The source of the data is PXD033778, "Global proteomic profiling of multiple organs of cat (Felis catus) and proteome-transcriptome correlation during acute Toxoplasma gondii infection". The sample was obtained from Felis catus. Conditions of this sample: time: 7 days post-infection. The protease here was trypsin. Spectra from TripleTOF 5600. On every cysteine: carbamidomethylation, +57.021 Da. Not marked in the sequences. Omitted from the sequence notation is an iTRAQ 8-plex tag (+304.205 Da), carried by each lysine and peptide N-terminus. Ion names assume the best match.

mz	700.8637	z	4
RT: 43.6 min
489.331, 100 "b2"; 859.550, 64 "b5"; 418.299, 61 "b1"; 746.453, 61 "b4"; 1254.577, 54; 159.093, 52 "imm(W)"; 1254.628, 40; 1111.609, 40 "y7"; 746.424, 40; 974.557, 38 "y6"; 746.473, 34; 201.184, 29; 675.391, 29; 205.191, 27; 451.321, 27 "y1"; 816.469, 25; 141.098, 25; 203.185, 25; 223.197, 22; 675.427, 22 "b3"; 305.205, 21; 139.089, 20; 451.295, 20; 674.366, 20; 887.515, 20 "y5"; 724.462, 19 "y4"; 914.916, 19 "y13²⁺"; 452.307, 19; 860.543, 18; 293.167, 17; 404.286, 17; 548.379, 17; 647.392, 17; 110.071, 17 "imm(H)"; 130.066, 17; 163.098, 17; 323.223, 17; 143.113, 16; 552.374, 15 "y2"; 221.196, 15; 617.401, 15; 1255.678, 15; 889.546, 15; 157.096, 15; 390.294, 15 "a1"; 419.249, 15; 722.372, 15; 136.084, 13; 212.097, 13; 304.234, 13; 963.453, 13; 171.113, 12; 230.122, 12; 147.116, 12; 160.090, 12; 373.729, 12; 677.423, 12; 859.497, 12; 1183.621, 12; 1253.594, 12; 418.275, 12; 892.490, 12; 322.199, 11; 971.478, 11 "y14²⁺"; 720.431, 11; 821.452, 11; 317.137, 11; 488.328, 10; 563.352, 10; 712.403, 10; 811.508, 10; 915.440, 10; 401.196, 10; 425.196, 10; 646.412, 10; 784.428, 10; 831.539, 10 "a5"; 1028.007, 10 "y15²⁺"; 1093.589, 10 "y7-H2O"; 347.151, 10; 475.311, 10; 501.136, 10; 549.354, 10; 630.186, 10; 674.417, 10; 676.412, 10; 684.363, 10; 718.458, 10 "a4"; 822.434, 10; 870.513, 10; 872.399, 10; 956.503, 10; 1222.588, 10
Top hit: LAWALIEDNCQAHSYTATK
Estimated confidence: confident
Competing matches: none found
Molecular formula: C110[13C]14H194N32[15N]2O37S
Mass error: -7.8 ppm
Share of listed intensity explained: 35%
Bond coverage: 12 of 18
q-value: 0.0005
Organism: Felis catus
Order not shown by the fragments: E7-A12, T16-A17